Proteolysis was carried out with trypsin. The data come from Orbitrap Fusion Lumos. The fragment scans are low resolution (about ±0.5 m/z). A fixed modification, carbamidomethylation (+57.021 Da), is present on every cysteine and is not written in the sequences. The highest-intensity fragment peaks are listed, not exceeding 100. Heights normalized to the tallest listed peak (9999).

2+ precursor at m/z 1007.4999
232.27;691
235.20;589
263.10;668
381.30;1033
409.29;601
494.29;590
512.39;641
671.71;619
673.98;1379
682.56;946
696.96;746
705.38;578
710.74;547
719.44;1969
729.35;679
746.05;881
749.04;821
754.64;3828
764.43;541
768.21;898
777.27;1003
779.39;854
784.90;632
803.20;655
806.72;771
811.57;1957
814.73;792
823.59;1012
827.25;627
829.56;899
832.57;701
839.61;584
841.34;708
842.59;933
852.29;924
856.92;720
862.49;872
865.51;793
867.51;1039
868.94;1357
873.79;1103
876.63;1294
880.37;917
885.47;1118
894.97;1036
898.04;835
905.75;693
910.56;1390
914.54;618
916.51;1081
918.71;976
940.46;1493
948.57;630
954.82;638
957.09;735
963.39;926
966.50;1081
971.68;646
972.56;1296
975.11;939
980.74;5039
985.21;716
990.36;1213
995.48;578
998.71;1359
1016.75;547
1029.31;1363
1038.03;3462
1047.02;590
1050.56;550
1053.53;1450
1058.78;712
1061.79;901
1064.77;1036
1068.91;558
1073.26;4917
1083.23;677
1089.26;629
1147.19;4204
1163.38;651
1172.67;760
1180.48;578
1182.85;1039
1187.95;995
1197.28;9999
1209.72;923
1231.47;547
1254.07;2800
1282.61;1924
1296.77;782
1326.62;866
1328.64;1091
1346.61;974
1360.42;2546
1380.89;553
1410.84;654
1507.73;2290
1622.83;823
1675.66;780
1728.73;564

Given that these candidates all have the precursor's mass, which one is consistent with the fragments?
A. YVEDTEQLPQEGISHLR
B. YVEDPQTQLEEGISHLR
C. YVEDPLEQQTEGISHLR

B (YVEDPQTQLEEGISHLR). Tally of matched b and y ions: 9 for A, 13 for B and 10 for C.

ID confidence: high, 99%
Assigned peaks: 235.20 = a2, 263.10 = b2, 494.29 = y4-H2O, 512.39 = y4, 682.56 = y6, 754.64 = y13 2+, 867.51 = y15-H2O 2+, 876.63 = y15 2+, 940.46 = y8, 998.71 = prec-H2O 2+, 1053.53 = y9, 1282.61 = y11, 1410.84 = y12, 1507.73 = y13, 1622.83 = y14